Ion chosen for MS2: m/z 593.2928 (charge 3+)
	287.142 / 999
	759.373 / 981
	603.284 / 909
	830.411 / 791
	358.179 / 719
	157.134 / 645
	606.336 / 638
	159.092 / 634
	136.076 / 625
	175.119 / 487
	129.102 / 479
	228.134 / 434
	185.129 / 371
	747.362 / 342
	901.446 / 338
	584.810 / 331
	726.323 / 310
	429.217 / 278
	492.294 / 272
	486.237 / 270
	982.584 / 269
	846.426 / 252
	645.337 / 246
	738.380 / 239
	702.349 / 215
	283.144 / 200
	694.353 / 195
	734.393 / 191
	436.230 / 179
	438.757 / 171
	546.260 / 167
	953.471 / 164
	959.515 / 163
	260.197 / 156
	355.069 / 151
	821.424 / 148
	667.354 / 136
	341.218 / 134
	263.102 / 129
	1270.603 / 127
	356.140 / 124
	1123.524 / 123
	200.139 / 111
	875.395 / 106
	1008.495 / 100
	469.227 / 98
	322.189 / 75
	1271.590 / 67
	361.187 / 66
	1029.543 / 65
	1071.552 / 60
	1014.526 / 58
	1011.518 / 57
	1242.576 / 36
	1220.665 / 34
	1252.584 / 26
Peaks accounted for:
260.197,y2
667.354,y5
738.380,y6
953.471,y8
356.140,b3
469.227,b4
726.323,b6
1242.576,b11
129.102,y1-H2O
361.187,y6-NH3 2+
Candidate: MSHIEQVSQAMFELK
Est. probability: 90%
Competing matches: none
Mods: none
Formula: C77H124N20O24S2
Share of listed intensity explained: 12%
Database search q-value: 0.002
Residues the ladder does not order: M1-H3, E5-Q6, S8-Q9, F12-E13, L14-K15

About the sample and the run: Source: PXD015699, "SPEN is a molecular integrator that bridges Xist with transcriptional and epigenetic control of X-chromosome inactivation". Taxon: Mus musculus. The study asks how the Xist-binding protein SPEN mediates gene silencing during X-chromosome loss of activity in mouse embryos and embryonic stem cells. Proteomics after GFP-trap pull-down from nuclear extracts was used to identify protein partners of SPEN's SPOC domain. Digestion was done with trypsin. Acquisition details: instrument Q Exactive HF-X, fragmentation HCD.